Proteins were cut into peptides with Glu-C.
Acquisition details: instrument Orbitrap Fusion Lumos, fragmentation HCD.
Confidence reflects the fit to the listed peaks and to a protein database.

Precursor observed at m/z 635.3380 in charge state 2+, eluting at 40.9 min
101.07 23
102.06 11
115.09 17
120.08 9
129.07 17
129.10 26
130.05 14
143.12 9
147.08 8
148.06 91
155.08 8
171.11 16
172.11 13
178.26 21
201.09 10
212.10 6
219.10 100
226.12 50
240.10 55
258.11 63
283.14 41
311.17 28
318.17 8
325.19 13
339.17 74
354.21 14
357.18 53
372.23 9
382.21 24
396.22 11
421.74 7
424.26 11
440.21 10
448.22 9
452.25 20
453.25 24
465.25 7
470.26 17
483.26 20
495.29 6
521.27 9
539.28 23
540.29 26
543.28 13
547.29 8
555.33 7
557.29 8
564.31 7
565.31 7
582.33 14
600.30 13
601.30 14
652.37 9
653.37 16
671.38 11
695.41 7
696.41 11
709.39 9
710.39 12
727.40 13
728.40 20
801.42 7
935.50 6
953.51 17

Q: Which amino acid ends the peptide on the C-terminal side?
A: Glutamate, symbol E.

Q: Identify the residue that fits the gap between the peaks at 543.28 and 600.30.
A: Observed 57.02, residue mass 57.02, matched to glycine (G).

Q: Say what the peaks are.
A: {"y2": 219.10, "y1": 148.06, "b3-H2O": 339.17, "b2": 258.11, "b2-H2O": 240.10, "b3": 357.18, "int. PQ": 226.12, "int. GPQ": 283.14, "int. GPQV": 382.21, "b5-H2O": 539.28, "imm. Q": 101.07, "b4-H2O": 452.25, "b4": 470.26, "int. LG": 171.11, "y1-H2O": 130.05, "int. PQV": 325.19, "y5": 543.28, "b7": 727.40, "y6": 600.30, "int. LGPQ": 396.22, "a1": 102.06, "y2-H2O": 201.09, "b6-H2O": 652.37, "b7-H2O": 709.39, "int. LG-CO": 143.12, "b5": 557.29, "int. GP": 155.08, "y3": 318.17}

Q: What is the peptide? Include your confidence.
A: EQVISLGPQVAE (99%)

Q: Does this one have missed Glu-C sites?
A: Yes; the enzyme missed 1, after E1.